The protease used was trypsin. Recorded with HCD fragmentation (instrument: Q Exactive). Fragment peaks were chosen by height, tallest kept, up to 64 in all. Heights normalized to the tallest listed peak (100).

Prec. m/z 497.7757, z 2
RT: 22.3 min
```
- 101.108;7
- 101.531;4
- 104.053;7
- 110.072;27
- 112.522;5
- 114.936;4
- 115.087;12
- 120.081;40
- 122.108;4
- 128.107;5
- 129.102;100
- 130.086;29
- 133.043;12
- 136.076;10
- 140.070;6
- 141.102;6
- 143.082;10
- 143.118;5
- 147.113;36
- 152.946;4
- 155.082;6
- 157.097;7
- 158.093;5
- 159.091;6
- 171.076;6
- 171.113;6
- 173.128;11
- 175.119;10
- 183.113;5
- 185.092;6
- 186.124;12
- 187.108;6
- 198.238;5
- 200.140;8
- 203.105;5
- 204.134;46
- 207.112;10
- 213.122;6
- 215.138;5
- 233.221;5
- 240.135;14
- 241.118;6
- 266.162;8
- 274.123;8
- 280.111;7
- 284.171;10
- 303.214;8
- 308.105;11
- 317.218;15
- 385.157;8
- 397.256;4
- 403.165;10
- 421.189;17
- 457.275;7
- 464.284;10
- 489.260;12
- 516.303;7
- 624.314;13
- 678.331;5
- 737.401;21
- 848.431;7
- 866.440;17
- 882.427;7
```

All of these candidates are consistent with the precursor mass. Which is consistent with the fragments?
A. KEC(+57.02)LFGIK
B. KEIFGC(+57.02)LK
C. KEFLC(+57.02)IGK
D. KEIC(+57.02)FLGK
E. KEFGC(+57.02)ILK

Candidate D, KEIC(+57.02)FLGK.

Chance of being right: 0.90
Ions assigned: 101.108 -> a1, 120.081 -> imm F, 129.102 -> y1-H2O, 130.086 -> y1-NH3, 133.043 -> imm C(cam), 147.113 -> y1, 186.124 -> y2-H2O, 187.108 -> y2-NH3, 204.134 -> y2, 240.135 -> b2-H2O, 241.118 -> b2-NH3, 317.218 -> y3, 403.165 -> internal-EIC(+57.02), 421.189 -> internal-IC(+57.02)F, 464.284 -> y4, 489.260 -> p-NH3++, 624.314 -> y5, 678.331 -> b5, 737.401 -> y6, 848.431 -> b7, 866.440 -> y7